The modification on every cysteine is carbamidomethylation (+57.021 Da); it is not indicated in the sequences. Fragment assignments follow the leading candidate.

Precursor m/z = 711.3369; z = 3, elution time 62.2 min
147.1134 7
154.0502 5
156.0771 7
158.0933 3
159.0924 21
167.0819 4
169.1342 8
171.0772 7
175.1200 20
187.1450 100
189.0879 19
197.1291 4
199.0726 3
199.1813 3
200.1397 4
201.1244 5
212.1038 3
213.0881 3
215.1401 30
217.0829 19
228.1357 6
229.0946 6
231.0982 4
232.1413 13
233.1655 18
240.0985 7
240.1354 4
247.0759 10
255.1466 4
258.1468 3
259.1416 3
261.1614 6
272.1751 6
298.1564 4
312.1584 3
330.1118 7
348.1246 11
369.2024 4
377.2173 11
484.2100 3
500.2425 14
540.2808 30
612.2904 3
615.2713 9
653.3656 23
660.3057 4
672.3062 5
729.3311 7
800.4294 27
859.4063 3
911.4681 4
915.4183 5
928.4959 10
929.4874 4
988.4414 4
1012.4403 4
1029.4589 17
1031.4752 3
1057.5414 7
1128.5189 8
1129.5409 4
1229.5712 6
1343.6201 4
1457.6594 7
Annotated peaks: 158.0933 (y1-NH3) | 159.0924 (Imm-W) | 175.1200 (y1) | 189.0879 (a2) | 199.0726 (b2-H2O) | 217.0829 (b2) | 259.1416 (y2-NH3) | 377.2173 (y3) | 540.2808 (y4) | 653.3656 (y5) | 660.3057 (b5) | 800.4294 (y6) | 911.4681 (y7-NH3) | 928.4959 (y7) | 1057.5414 (y8)
Putative peptide: SEWKEGQTEEQFIYTTR (0.99)
Modifications: none | Error: +1.4 ppm | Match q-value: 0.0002 | Protein: Putative fructose-biphosphate aldolase (fba, Q1PYR9) | Residues: 384-400 | Species: Kuenenia stuttgartiensis | Precursor neutral mass: 2130.989 Da | Residues the ladder does not order: S1-E2, W3-E5, G6-E9

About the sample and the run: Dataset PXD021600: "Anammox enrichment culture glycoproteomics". Species in the dataset: Candidatus Kuenenia stuttgartensis and Candidatus Brocadia sapporoensis. Sample conditions: material: enrichment culture biomass. The digest was prepared with trypsin. Spectra were acquired by HCD fragmentation; the instrument was Q Exactive.